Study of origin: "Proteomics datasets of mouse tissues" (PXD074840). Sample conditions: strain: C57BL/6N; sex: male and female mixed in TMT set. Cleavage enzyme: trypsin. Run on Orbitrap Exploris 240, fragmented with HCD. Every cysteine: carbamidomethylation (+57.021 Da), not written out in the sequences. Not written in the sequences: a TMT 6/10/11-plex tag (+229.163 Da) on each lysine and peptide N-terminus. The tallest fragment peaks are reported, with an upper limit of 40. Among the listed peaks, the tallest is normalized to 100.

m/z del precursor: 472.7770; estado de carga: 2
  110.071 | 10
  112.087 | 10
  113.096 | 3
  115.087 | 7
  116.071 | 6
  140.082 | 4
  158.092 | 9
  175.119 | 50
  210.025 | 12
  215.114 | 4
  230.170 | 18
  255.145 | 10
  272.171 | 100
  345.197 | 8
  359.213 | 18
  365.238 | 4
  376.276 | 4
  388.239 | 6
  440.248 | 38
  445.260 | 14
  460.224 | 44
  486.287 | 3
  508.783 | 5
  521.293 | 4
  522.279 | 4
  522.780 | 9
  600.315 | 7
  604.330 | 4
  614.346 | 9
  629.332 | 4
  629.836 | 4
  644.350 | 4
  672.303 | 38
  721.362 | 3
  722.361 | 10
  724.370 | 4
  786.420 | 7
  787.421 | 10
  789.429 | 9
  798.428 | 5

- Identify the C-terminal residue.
  The residue is arginine (R).

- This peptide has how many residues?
  It contains 8 residues.

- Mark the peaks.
  175.119,y(1)
644.350,y(7)
486.287,b(4)
614.346,b(5)
158.092,y(1)-NH3
215.114,y(2)-NH3
112.087,imm(R-NH3)
230.170,cleaved tag

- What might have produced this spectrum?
  1) AGAGQVGR	0.98

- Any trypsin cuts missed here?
  Count: 0.